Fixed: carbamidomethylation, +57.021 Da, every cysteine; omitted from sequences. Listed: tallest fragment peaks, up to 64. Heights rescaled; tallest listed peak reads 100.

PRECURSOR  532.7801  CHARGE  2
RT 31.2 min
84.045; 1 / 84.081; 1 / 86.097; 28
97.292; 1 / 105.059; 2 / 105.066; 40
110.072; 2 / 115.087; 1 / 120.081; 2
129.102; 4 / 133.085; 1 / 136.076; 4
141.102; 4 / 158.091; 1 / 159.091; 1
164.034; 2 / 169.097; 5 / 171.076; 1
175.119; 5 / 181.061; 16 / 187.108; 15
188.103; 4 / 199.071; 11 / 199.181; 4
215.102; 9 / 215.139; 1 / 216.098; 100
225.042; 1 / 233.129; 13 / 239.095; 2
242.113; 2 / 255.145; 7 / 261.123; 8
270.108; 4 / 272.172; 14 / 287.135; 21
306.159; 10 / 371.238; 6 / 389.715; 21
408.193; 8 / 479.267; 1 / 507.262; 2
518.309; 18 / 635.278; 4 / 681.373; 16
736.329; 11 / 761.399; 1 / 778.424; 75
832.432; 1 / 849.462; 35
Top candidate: SQAPYFVPR
Assignment confidence: 0.99
Chemical formula: C50H73N13O13 | Calculated mass: 1063.5451 Da | Protein: Deoxyguanosinetriphosphate triphosphohydrolase-like protein (CCNA_02087, B8GX62) | Measured neutral mass: 1063.546 Da | Stretches of unproven order: S1-Q2
Assignments: imm. Q-NH3 at 84.045 | imm. F at 120.081 | imm. Y at 136.076 | internal AP-CO at 141.102 | y1-NH3 at 158.091 | internal AP at 169.097 | y1 at 175.119 | a2 at 188.103 | b2-NH3 at 199.071 | b2 at 216.098 | internal PY-CO at 233.129 | y2-NH3 at 255.145 | internal PY at 261.123 | b3-NH3 at 270.108 | y2 at 272.172 | b3 at 287.135 | y3 at 371.238 | y6^2 at 389.715 | internal PYF at 408.193 | internal PYFV at 507.262 | y4 at 518.309 | y5 at 681.373 | y6-NH3 at 761.399 | y6 at 778.424 | y7-NH3 at 832.432 | y7 at 849.462

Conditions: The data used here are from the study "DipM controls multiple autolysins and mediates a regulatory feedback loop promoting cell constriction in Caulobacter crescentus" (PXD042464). The sample derives from Caulobacter vibrioides. Sample details: strain: NA1000 derivative; material: cells; extract: anti-FLAG co-immunoprecipitation after formaldehyde crosslinking. The proteins were cleaved with trypsin. Spectra were recorded on Q Exactive Plus using HCD fragmentation.